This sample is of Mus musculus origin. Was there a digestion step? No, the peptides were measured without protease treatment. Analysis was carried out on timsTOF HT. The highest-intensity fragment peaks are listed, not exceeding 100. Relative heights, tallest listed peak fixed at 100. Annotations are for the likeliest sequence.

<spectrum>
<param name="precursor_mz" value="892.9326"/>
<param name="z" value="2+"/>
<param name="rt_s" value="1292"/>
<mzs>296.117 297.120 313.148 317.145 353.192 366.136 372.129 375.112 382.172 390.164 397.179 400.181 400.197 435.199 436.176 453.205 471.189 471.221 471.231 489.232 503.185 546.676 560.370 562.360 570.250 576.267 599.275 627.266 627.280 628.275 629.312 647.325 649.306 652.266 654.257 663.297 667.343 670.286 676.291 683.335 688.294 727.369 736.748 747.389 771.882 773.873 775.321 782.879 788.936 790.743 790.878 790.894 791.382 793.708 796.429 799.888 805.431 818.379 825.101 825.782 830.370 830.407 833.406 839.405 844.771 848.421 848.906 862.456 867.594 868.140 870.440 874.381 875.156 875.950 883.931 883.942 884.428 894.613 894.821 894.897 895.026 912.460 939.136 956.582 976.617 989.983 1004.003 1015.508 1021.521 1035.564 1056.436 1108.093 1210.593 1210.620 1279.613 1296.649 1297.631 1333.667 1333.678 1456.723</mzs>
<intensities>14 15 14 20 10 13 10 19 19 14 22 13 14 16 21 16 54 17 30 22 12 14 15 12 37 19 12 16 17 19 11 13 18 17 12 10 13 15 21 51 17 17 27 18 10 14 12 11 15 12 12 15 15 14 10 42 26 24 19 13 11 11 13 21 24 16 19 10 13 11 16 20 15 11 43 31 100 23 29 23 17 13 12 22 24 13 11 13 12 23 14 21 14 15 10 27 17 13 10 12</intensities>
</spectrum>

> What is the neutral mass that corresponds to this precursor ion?
Mass (neutral) 1783.851 Da, computed as (m/z − 1.00728) × 2.

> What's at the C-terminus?
It is alanine (A).

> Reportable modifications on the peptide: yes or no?
No, none to report.

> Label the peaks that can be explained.
471.189 (y4+), 570.250 (y5+ +V), 683.335 (y6+ +L), 796.429 (y7+ +L), 1021.521 (y9+ +QP), 1296.649 (y12+ +SST), 799.888 (y16++), 489.232 (b6+), 576.267 (b7+ +S), 663.297 (b8+ +S), 790.894 (b16++), 848.421 (b17++ +D), 1279.613 (y12-NH3+), 790.878 (y16-H2O++), 791.382 (y16-NH3++), 313.148 (b4-H2O+), 400.181 (b5-H2O+), 471.221 (b6-H2O+), 874.381 (b10-H2O+), 839.405 (b17-H2O++), 883.931 (parent-H2O++), 884.428 (parent-NH3++), 317.145 (internal-STQ)

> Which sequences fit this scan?
SVGSSASSTQPLLVHEDA
Posterior probability: 99%

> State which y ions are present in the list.
y4, y5, y6, y7, y9, y12 and y16.

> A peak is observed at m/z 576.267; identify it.
The peak at m/z 576.267 belongs to b7+, i.e. the first 7 residues (SVGSSAS), charge 1+.